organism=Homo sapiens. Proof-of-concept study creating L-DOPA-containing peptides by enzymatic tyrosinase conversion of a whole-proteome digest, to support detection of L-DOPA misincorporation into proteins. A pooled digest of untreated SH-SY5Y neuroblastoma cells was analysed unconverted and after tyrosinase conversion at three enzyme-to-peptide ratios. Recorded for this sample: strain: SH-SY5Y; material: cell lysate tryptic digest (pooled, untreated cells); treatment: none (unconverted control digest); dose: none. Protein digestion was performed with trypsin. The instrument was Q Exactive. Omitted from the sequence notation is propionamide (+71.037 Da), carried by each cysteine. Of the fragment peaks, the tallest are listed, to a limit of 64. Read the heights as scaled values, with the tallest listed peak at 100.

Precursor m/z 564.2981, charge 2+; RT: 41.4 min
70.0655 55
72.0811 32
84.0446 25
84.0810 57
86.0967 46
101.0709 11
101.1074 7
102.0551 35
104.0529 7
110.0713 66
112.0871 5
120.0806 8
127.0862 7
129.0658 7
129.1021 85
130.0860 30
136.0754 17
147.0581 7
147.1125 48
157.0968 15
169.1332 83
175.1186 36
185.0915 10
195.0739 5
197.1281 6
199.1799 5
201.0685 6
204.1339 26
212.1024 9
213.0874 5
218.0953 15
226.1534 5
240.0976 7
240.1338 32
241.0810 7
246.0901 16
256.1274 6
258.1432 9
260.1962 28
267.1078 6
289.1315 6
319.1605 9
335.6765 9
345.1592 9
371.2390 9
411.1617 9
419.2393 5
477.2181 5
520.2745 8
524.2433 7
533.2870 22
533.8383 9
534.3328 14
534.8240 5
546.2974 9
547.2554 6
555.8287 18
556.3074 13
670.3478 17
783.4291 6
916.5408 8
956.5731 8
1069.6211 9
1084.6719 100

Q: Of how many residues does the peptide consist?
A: 10 residues in total.

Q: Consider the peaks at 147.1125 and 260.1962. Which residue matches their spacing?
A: With a residue mass of 113.0841, leucine or isoleucine (L/I) matches the gap of 113.0837.

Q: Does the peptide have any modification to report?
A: No modification to report.

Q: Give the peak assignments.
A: 129.1021 (y1-18); 110.0713 (imm. H); 84.0810 (imm. K-17); 147.1125 (y1); 86.0967 (imm. L/I); 72.0811 (imm. V); 130.0860 (y1-17); 260.1962 (y2); 533.2870 (y5); 670.3478 (y6); 246.0901 (b2); 218.0953 (a2); 335.6765 (y6(2+)); 258.1432 (y5-18(2+)); 411.1617 (int(HGTD)); 345.1592 (b3); 520.2745 (y9-17(2+)); 101.1074 (imm. K); 783.4291 (y7)

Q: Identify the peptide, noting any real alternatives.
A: ACVIHGTDLK
Estimated confidence: 99%

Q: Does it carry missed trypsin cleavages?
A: None present.

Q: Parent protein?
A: Sodium/potassium-transporting ATPase subunit alpha-3 (ATP1A3, P13637), residues 652 to 661.

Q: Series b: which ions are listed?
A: b2 and b3.

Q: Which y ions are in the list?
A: y1, y2, y5, y6 and y7.